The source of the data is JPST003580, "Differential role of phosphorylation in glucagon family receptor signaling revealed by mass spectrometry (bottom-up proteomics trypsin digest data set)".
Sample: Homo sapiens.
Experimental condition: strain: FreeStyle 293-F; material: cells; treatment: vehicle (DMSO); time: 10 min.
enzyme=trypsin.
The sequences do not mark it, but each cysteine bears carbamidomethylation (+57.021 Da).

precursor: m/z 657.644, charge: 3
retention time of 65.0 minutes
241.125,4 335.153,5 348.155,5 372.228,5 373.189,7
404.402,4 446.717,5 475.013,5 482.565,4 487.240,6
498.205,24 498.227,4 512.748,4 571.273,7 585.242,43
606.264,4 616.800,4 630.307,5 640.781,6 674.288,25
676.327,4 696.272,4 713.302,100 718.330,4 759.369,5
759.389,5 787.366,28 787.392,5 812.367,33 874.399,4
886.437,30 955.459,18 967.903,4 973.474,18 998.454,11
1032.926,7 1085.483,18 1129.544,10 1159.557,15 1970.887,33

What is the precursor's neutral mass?
It is 1969.910 Da, since (m/z − 1.00728) × 3 gives that value.

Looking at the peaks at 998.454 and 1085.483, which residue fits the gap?
Difference 87.029, in line with serine (S) (residue mass 87.032).

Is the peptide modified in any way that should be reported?
No modifications to list.

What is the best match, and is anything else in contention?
{"TRDDWLVSWVQSYCR": "99%"}

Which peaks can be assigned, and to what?
y2+ = 335.153, y3+ = 498.205, y4+ = 585.242, y5+ = 713.302, y6+ = 812.367, y7+ = 998.454, y8+ = 1085.483, b3+ = 373.189, b5+ = 674.288, b6+ = 787.366, b7+ = 886.437, b8+ = 973.474, b8++ = 487.240, b9+ = 1159.557, y5-NH3+ = 696.272, y5-H2O++ = 348.155, b2-NH3+ = 241.125, b8-H2O+ = 955.459, b9-H2O++ = 571.273

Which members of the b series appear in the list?
b3, b5, b6, b7, b8 and b9.

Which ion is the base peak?
m/z 713.302 corresponds to y5+, i.e. the last 5 residues (QSYCR), charge 1+.

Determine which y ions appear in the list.
y2, y3, y4, y5, y6, y7 and y8.